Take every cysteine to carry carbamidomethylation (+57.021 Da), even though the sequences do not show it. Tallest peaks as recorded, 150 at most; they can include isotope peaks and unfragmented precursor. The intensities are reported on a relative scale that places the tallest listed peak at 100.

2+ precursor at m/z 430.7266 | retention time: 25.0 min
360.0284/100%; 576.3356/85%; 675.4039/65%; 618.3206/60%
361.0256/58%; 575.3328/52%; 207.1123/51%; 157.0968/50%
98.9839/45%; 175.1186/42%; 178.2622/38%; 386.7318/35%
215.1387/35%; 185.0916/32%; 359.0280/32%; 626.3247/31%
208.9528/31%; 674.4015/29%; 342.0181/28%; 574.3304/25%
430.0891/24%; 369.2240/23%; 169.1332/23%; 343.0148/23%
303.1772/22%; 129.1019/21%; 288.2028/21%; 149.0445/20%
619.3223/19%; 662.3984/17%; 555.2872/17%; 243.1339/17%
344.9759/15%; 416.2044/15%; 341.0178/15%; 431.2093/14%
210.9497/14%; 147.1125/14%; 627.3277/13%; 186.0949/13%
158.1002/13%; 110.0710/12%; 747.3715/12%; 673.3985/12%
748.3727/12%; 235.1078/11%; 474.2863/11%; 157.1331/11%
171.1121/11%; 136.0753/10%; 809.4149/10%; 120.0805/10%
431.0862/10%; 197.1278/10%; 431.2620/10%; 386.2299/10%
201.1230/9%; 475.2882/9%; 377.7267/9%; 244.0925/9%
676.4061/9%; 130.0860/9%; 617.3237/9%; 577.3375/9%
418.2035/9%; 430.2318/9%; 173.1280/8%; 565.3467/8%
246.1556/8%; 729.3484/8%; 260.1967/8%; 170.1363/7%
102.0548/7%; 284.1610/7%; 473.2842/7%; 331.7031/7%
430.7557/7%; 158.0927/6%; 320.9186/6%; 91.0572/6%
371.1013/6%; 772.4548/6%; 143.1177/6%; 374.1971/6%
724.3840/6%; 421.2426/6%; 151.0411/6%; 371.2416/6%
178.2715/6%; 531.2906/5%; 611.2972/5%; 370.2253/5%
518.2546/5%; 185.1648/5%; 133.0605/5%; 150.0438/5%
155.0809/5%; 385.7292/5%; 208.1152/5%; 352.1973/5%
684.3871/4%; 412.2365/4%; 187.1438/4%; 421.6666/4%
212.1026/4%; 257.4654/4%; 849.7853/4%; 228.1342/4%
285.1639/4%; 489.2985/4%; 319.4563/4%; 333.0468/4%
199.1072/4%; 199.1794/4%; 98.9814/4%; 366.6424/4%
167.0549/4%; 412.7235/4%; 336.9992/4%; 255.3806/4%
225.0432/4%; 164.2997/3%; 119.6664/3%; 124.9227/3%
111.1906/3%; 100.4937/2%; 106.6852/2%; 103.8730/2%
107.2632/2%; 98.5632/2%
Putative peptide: LESIDGAR (probable, 90%)
PTMs: none
Elemental formula: C35H61N11O14
Bonds covered: 6 of 7
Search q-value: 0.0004
Source protein: Glutamine amidotransferase-like class 1 domain-containing protein 1 (GATD1, A0A096MPZ6)
Order not shown by the fragments: L1-E2
Fragment annotation:
- 175.1186: y1+ +R
- 246.1556: y2+ +A
- 303.1772: y3+ +G
- 418.2035: y4+ +D
- 531.2906: y5+ +I
- 618.3206: y6+ +S
- 243.1339: b2+ +LE
- 158.0927: y1-NH3+
- 729.3484: y7-H2O+
- 215.1387: a2+
- 102.0548: imm(E)
- 619.3223: y6+ iso1
Probable second peptide in the scan: SPVTNIAR, charge 2, m/z 429.24; its peaks: b2+ 185.0916, b3+ 284.1610, y4+ 473.2842, y5+ 574.3304, y6+ 673.3985

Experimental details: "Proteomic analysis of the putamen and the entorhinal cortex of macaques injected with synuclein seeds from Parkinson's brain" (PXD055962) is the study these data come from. Cleavage enzyme: trypsin. Spectra from Orbitrap Fusion Lumos, fragmentation method HCD.